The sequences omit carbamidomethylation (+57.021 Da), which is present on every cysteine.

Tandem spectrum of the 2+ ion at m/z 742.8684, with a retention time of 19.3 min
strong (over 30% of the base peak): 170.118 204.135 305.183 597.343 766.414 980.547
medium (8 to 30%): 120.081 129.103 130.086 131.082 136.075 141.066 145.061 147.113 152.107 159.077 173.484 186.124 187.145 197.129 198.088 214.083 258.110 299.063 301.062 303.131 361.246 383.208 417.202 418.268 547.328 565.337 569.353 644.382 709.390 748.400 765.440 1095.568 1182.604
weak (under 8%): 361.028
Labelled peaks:
- y1, 147.113
- y2, 204.135
- y3, 305.183
- y4, 418.268
- y5, 565.337
- y7, 709.390
- y8, 766.414
- y9, 980.547
- y10, 1095.568
- y11, 1182.604
- b2, 159.077
- b4, 303.131
- y1-H2O, 129.103
- y1-NH3, 130.086
- y2-H2O, 186.124
- y5-H2O, 547.328
- y8-H2O, 748.400
- b2-H2O, 141.066
- b3-H2O, 198.088
- a2, 131.082
- internal SG, 145.061
- internal SDK(+86.04), 417.202
- Imm-F, 120.081
Proposed peptide: ASGSSDK(+86.04)GGSFLTGK
How sure: 90%
PTMs: hydroxyisobutyrylation on K7 | Bonds covered: 11 of 14 | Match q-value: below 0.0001 | Taxon: Mus musculus | Order taken from the database: A1-S2, G3-S4, G9-S10

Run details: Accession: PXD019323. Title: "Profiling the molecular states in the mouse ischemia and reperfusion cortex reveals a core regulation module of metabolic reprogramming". Organism of origin: Mus musculus. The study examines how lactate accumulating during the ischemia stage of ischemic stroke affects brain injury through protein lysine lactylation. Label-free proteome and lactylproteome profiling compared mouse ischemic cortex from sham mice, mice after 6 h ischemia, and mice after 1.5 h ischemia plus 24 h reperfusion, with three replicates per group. The digest was prepared with trypsin. The spectra come from Q Exactive Plus, and fragmentation was by HCD.